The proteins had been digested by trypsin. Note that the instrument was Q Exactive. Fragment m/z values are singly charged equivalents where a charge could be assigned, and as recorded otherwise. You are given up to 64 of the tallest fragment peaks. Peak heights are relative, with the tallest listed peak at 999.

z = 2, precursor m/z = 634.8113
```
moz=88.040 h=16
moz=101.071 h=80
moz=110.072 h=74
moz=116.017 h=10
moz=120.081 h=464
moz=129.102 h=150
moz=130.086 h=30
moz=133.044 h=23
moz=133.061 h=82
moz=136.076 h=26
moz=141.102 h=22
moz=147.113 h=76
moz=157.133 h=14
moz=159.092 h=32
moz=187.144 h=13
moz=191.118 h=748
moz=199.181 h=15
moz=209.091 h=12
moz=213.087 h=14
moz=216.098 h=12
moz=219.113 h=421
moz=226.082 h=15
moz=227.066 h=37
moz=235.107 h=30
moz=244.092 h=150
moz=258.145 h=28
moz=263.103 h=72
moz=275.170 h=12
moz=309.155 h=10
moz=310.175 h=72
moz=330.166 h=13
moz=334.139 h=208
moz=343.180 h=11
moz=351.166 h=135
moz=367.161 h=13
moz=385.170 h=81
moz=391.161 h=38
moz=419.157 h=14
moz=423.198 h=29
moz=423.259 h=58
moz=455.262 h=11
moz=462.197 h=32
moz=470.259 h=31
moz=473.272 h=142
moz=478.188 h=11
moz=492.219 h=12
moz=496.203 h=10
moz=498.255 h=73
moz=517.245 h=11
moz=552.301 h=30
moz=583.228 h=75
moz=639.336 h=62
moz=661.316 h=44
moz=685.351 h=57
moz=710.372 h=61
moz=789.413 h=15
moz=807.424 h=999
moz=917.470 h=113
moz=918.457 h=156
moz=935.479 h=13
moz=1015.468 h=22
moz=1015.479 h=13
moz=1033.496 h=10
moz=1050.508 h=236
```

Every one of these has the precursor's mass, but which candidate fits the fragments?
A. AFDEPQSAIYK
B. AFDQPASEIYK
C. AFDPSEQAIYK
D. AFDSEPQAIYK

Choose B, AFDQPASEIYK.

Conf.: high
Peaks accounted for: 88.040 is imm(D) | 101.071 is imm(Q) | 120.081 is imm(F) | 129.102 is y1-H2O | 130.086 is y1-NH3 | 136.076 is imm(Y) | 147.113 is y1 | 191.118 is a2 | 216.098 is int. DQ-CO | 219.113 is b2 | 235.107 is int. FD-CO | 244.092 is int. DQ | 263.103 is int. FD | 310.175 is y2 | 330.166 is int. SEI | 334.139 is b3 | 385.170 is int. PASE | 391.161 is int. FDQ | 423.259 is y3 | 462.197 is b4 | 498.255 is int. PASEI | 517.245 is y9-NH3(2+) | 552.301 is y4 | 639.336 is y5 | 661.316 is int. PASEIY | 710.372 is y6 | 789.413 is y7-H2O | 807.424 is y7 | 917.470 is y8-H2O | 918.457 is y8-NH3 | 935.479 is y8 | 1050.508 is y9